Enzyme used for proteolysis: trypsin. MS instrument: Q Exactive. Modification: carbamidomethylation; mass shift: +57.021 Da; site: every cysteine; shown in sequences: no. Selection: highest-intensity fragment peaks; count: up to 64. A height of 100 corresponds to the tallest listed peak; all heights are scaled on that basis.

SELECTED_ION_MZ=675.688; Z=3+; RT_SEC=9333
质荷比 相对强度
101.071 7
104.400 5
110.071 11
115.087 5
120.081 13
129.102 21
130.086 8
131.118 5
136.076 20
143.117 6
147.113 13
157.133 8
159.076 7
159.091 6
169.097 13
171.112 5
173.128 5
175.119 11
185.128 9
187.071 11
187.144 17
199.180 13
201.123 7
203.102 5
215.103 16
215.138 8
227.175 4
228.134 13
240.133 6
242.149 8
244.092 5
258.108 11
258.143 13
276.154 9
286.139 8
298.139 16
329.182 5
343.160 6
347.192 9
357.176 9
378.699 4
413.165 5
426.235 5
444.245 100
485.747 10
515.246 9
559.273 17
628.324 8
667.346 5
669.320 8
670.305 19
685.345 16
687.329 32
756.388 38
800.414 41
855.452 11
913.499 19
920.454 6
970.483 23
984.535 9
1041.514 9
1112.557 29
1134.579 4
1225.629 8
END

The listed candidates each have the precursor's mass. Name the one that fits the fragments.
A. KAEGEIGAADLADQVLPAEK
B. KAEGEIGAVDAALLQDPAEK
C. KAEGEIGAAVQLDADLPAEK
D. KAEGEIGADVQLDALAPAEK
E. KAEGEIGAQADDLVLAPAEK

B
Matches among the b and y ions: 10 for A, 20 for B, 10 for C, 13 for D and 11 for E.

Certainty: very high
Explained peaks: 147.113 [y1], 276.154 [y2], 347.192 [y3], 444.245 [y4], 559.273 [y5], 687.329 [y6], 800.414 [y7], 913.499 [y8], 984.535 [y9], 329.182 [b3], 515.246 [b5], 628.324 [b6], 685.345 [b7], 756.388 [b8], 378.699 [b8²⁺], 855.452 [b9], 970.483 [b10], 485.747 [b10²⁺], 1041.514 [b11], 1112.557 [b12], 129.102 [y1-H2O], 130.086 [y1-NH3], 258.143 [y2-H2O], 426.235 [y4-H2O], 669.320 [y6-H2O], 670.305 [y6-NH3], 667.346 [b7-H2O], 143.117 [int IG-CO], 157.133 [int AL-CO], 159.076 [int EG-CO], 169.097 [int PA], 171.112 [int IG], 185.128 [int AL], 187.071 [int EG], 199.180 [int LL-CO], 215.103 [int VD], 227.175 [int LL], 228.134 [int GAV], 242.149 [int LQ], 244.092 [int QD], 258.108 [int AEG], 286.139 [int AVD], 298.139 [int PAE], 343.160 [int GAVD], 357.176 [int LQD], 413.165 [int DPAE], 101.071 [imm. Q]